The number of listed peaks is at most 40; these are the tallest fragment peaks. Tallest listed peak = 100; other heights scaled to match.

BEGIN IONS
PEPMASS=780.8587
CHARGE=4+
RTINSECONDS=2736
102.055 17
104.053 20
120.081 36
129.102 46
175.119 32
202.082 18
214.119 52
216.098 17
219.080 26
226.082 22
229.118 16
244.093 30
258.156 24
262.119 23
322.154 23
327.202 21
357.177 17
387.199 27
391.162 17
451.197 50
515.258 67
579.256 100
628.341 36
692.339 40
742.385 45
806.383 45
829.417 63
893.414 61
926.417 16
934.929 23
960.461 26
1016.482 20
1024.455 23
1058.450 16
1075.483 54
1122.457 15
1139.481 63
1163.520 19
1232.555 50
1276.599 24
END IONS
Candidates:
1) LKEAQNTC[+57.0215]AM[+15.9949]LTTFNEIDMSNIQEM[+15.9949]R [0.98]
Calculated monoisotopic mass: 3119.4032 Da
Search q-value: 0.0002
Organism: Homo sapiens
Measured neutral mass: 3119.406 Da
Order taken from the database: L1-A9, T12-E16
Matched peaks: immonium E = 102.055 | immonium M = 104.053 | immonium F = 120.081 | y1 = 175.119 | internal SN = 202.082 | internal NT = 216.098 | internal AM[+15.9949] = 219.080 | internal NE-18 = 226.082 | internal ID = 229.118 | internal NE = 244.093 | y2-64 = 258.156 | internal FN = 262.119 | y2 = 322.154 | internal NEI = 357.177 | y3-64 = 387.199 | internal FNE = 391.162 | y3 = 451.197 | y4-64 = 515.258 | y4 = 579.256 | y5-64 = 628.341 | y5 = 692.339 | y6-64 = 742.385 | y6 = 806.383 | y7-64 = 829.417 | y7 = 893.414 | b16-17^2 = 926.417 | b16^2 = 934.929 | y8-64 = 960.461 | b9 = 1016.482 | y8 = 1024.455 | y9-64 = 1075.483 | y9-17 = 1122.457 | y9 = 1139.481 | b10 = 1163.520 | b11 = 1276.599

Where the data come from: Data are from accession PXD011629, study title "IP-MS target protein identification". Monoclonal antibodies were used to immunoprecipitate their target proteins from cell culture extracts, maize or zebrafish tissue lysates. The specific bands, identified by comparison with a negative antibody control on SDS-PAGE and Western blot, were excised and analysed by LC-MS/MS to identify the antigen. Conditions of this sample: material: SDS-PAGE gel band of immunoprecipitate; treatment: immunoprecipitation with monoclonal antibody; extract: antibody pull-down, in-gel digest. Proteolytic enzyme: trypsin. Note that fragmentation was by HCD.